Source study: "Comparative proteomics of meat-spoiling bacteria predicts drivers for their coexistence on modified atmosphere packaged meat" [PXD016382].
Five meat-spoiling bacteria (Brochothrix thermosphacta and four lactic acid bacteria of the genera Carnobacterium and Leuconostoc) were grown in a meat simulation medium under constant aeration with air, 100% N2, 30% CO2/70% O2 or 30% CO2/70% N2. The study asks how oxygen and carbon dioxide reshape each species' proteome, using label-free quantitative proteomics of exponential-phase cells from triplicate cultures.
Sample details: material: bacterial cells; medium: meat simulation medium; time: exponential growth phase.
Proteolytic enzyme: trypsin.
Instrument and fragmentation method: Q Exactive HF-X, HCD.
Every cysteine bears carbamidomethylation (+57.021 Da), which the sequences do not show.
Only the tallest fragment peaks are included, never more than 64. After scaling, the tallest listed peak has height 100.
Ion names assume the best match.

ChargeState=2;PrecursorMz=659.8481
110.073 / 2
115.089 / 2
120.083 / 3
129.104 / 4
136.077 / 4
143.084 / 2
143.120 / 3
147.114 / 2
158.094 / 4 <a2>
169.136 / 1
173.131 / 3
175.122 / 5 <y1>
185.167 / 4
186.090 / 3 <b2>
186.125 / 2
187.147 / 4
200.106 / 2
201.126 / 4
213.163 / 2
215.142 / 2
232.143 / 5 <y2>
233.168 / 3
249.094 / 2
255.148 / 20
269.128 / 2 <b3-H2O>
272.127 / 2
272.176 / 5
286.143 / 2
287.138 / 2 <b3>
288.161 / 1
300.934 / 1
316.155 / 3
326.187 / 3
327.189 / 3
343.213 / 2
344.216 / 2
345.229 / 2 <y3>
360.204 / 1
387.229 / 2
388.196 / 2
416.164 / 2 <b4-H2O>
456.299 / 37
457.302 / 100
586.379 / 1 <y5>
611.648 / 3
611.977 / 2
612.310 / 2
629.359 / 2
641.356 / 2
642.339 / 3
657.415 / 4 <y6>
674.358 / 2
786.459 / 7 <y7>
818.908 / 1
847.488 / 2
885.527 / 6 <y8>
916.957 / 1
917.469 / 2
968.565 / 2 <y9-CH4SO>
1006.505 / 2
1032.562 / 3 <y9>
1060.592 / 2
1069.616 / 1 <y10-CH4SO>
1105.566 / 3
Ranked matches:
1. NATM(+15.99)VEAQLIGR: 90%
Formula: C54H95N17O19S; Monoisotopic mass: 1317.6711 Da; Explained intensity: 15%; Protein's organism: Carnobacterium maltaromaticum; Residues the ladder does not order: N1-A2, Q8-L9